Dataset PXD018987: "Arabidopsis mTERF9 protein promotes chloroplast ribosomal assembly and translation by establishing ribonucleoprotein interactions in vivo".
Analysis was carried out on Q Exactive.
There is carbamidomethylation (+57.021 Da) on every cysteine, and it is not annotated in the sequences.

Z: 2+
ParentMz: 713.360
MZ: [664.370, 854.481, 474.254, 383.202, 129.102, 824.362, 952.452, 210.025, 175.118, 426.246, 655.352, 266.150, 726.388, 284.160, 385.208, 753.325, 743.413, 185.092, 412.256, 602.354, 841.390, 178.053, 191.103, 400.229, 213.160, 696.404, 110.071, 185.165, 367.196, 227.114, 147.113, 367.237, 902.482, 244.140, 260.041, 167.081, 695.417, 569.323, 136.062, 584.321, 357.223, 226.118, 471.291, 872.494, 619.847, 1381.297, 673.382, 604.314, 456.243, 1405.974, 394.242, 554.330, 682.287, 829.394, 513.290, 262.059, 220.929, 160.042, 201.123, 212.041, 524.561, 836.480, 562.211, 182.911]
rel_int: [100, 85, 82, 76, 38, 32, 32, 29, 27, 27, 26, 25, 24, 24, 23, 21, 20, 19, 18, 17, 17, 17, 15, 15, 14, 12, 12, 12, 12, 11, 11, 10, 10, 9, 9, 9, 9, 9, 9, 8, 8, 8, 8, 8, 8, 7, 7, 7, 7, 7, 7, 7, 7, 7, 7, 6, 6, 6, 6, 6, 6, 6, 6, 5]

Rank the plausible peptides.
SRLS[Phospho]SAAAKPSVTA
Estimated confidence: 90%
Could also be: SRLSS[Phospho]AAAKPSVTA - 5%

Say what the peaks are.
p-98^2+ = 664.370; b9-98 = 854.481; y5 = 474.254; b8 = 824.362; b9 = 952.452; b4-98 = 426.246; b7-98 = 655.352; int PSV-18 = 266.150; b8-98 = 726.388; int PSV = 284.160; int PSVT = 385.208; b7 = 753.325; int PS = 185.092; int KPSV = 412.256; y6 = 602.354; y2 = 191.103; b2-17 = 227.114; y10 = 902.482; b2 = 244.140; int PS-18 = 167.081; b12-98^2+ = 569.323; b6-98 = 584.321; b3 = 357.223; b13-98^2+ = 619.847; y7 = 673.382; y5-18 = 456.243; b6 = 682.287; int VT = 201.123

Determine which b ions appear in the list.
b2, b3, b6, b7, b8 and b9.

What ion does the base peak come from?
m/z: 664.370 | Ion: p-98^2+ | Description: the whole peptide after loss of phosphoric acid